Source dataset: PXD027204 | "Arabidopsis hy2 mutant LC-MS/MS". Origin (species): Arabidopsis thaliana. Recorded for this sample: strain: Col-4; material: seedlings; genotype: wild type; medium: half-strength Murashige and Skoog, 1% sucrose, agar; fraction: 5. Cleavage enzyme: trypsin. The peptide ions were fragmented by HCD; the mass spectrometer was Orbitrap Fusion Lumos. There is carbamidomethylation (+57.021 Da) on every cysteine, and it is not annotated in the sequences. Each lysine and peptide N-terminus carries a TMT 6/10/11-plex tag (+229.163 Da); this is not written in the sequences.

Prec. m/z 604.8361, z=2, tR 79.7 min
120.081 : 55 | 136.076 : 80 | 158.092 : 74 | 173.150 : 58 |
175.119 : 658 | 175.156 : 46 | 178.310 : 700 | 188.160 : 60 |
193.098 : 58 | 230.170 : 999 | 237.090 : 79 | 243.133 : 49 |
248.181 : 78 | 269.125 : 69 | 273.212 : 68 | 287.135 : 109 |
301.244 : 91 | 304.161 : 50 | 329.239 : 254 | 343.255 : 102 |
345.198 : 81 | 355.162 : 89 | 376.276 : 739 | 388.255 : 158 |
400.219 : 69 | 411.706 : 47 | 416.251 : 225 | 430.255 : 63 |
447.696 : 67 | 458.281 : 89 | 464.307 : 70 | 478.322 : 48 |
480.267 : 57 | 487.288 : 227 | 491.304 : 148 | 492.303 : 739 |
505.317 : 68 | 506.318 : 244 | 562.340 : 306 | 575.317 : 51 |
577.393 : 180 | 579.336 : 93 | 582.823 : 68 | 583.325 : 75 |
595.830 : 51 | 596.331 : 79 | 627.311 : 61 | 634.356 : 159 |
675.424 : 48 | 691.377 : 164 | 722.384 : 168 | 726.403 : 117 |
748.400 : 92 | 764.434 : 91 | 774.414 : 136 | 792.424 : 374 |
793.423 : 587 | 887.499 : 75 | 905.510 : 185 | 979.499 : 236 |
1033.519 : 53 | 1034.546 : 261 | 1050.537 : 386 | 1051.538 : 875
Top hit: WAFGTLER 99%
Formula: C54[13C]4H86N13[15N]O14; Mass error: +2.0 ppm; Explained intensity: 41%; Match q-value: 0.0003; Neutral mass: 1207.658 Da
Interpreted peaks: 175.119 y1+; 304.161 y2+; 575.317 y5+; 722.384 y6+; 793.423 y7+; 416.251 b1+; 487.288 b2+; 634.356 b3+; 691.377 b4+; 792.424 b5+; 905.510 b6+; 1034.546 b7+; 158.092 y1-NH3+; 287.135 y2-NH3+; 400.219 y3-NH3+; 774.414 b5-H2O+; 887.499 b6-H2O+; 388.255 a1+; 764.434 a5+; 595.830 p-H2O++; 120.081 immonium F; 230.170 cleaved tag